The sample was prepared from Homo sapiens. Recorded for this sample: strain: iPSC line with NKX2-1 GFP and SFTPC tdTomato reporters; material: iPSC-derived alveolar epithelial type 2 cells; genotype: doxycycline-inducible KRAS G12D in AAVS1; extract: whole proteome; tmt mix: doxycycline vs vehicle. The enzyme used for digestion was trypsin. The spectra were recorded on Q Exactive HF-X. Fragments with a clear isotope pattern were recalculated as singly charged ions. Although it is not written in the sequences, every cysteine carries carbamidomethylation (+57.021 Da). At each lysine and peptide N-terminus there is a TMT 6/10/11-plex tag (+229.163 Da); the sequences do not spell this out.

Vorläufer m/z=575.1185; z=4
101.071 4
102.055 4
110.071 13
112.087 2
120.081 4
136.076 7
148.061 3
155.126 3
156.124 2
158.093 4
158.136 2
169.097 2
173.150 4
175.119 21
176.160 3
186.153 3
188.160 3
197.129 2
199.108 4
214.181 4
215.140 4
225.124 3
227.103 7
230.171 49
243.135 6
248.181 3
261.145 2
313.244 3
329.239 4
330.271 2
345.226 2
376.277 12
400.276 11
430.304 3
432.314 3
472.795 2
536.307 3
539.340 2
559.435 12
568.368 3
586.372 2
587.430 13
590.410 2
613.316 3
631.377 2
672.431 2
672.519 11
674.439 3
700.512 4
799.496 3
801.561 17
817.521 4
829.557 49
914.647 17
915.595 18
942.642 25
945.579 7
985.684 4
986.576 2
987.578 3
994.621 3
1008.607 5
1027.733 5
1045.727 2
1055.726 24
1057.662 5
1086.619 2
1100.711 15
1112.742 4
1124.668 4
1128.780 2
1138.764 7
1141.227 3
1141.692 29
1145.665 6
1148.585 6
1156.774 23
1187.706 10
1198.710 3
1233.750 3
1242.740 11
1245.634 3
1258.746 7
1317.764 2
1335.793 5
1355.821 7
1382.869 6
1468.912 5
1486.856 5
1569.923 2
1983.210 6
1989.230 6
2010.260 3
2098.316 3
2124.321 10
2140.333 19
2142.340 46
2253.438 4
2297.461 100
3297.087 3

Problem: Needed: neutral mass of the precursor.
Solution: From (m/z − 1.00728) × 4 we get 2296.445 Da.

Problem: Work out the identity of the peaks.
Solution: 102.055 [imm E], 112.087 [imm R-NH3], 158.093 [y1-NH3], 175.119 [y1], 230.171 [tag ion], 345.226 [y3], 559.435 [a1], 587.430 [b1], 672.519 [a2], 700.512 [b2], 799.496 [y5-NH3], 801.561 [a3], 829.557 [b3], 914.647 [a4], 915.595 [y6], 942.642 [b4], 1027.733 [a5], 1055.726 [b5], 1124.668 [y8-NH3], 1128.780 [a6], 1138.764 [b6-H2O], 1141.692 [y8], 1156.774 [b6], 1242.740 [y9], 1355.821 [y10], 1382.869 [b8], 1468.912 [y11], 2010.260 [b12], 2297.461 [precursor]

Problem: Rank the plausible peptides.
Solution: KIEILTPEVNKGLR, probability 99%

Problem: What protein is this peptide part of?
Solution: Pre-mRNA-splicing factor 18 (PRPF18, Q99633), residues 111 to 124.

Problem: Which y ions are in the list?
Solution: y1, y3, y6, y8, y9, y10 and y11.

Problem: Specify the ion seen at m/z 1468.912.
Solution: The peak at m/z 1468.912 is assigned to y11, which represents the last 11 residues (ILTPEVNKGLR), charge 1+.